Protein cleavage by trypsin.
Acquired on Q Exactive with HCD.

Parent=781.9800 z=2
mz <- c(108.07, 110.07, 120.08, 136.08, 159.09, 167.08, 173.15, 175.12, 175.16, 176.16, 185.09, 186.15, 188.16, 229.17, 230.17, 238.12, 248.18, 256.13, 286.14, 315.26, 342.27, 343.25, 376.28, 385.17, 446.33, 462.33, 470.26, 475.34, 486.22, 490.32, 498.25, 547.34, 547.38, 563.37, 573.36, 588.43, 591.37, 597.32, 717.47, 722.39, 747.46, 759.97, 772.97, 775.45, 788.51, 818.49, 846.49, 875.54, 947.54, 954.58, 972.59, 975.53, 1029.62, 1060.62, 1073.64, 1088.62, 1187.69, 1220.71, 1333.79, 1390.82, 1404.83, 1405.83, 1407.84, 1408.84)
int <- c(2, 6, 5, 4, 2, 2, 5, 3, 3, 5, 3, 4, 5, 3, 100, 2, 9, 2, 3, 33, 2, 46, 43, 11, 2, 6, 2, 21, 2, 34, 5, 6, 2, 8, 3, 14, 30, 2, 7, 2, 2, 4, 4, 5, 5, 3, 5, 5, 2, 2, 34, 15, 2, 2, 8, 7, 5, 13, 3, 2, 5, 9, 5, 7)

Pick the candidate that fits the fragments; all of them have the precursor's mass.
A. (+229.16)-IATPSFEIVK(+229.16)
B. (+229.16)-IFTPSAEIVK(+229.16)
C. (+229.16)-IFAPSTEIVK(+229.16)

Choose B, (+229.16)-IFTPSAEIVK(+229.16). Matched fragment ions of the b and y series: 10 for A, 17 for B and 12 for C.

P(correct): 99%
Fragment ions:
  120.08 Imm-F
  167.08 internal-PS-H2O
  185.09 internal-PS
  230.17 cleaved tag
  238.12 internal-PSA-H2O
  256.13 internal-PSA
  286.14 internal-TPS
  315.26 a1
  343.25 b1
  376.28 y1
  385.17 internal-PSAE
  462.33 a2
  475.34 y2
  490.32 b2
  498.25 internal-PSAEI
  563.37 a3
  573.36 b3-H2O
  588.43 y3
  591.37 b3
  597.32 internal-PSAEIV
  717.47 y4
  747.46 a5
  772.97 parent-H2O 2+
  775.45 b5
  788.51 y5
  818.49 a6
  846.49 b6
  875.54 y6
  947.54 a7
  954.58 y7-H2O
  972.59 y7
  975.53 b7
  1060.62 a8
  1073.64 y8
  1088.62 b8
  1187.69 b9
  1220.71 y9